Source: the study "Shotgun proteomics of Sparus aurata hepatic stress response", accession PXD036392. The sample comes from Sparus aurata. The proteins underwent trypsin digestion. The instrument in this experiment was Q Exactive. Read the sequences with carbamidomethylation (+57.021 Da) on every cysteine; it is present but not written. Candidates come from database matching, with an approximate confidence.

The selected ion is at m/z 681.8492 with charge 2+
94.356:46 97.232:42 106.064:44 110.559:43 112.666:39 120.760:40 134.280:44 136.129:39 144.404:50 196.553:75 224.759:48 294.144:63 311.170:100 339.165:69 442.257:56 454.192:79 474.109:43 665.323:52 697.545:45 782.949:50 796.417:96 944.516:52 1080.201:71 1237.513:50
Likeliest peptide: [-17.0265]-QNIDILYTGSQK
How sure: good, 90%
Chemical formula: C60H95N15O21
Theoretical neutral mass: 1361.6827 Da
Error: +0.8 ppm
Share of listed intensity explained: 30%
Backbone bonds with an ion: 3 of 11
Peak identities: y7 (796.417), b3 (339.165), b4 (454.192), y6-18 (665.323), a3 (311.170)